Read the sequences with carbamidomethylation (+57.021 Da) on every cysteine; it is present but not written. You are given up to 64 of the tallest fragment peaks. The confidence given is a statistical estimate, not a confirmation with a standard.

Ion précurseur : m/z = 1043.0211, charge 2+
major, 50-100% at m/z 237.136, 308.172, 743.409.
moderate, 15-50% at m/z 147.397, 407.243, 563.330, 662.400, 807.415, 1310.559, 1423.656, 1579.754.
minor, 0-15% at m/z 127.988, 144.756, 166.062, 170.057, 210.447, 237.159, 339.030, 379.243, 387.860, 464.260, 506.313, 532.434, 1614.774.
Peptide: VHAVVGVLGDDTDPM[+15.9949]VSVMK 80%; else VHAVVGVLGDDTDPMVSVM[+15.9949]K 10%
Observed mass: 2084.028 Da
Ions assigned for the leading candidate: 464.260 [y4] | 807.415 [y7] | 1310.559 [y12] | 1423.656 [y13] | 1579.754 [y15] | 237.136 [b2] | 308.172 [b3] | 407.243 [b4] | 506.313 [b5] | 563.330 [b6] | 662.400 [b7]

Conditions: Organisms in this study: Spodoptera frugiperda and Trichoplusia ni. Recorded for this sample: strain: High Five; material: cells; extract: tryptic peptides, high pH reversed-phase prefractionated; method: MaxQuant Andromeda peak list, HCD FTMS. Protease used: trypsin. Peaks come from MaxQuant's processed lists, in which most multiply charged fragments are given as 1+.